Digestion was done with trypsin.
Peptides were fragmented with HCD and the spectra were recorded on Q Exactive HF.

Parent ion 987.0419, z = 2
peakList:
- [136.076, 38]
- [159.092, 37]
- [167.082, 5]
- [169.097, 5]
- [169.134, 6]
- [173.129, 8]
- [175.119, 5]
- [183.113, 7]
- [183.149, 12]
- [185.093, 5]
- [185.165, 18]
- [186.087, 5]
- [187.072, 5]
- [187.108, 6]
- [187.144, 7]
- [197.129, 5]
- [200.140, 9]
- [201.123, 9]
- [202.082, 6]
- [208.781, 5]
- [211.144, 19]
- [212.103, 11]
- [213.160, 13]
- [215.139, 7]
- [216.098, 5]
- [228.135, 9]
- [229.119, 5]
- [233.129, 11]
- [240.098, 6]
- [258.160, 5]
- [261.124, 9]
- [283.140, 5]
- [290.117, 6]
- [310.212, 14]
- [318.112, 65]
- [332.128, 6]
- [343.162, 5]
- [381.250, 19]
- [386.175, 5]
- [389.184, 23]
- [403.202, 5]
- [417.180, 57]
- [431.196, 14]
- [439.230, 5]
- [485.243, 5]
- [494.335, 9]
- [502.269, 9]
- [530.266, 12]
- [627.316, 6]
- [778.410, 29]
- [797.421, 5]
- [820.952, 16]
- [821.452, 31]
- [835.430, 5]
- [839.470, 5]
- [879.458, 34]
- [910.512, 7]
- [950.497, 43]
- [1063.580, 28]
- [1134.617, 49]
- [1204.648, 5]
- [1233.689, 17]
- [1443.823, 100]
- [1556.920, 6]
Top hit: CDVVLPLVAIATPIEYTR
Match confidence: 99%
Elemental formula: C90H149N21O26S | Theoretical neutral mass: 1972.0703 Da | Explained intensity: 68% | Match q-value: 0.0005 | Measured neutral mass: 1972.069 Da
Fragment ions: 175.119 y1; 439.230 y3; 778.410 y6; 879.458 y7; 950.497 y8; 1063.580 y9; 1134.617 y10; 1233.689 y11; 1443.823 y13; 1556.920 y14; 318.112 b3; 417.180 b4; 530.266 b5; 627.316 b6; 839.470 b8; 910.512 b9; 290.117 a3; 389.184 a4; 502.269 a5; 183.149 int. LP-CO; 185.165 int. VL-CO; 211.144 int. LP; 213.160 int. VL; 310.212 int. VLP; 381.250 int. PLVA; 494.335 int. PLVAI; 136.076 imm(Y)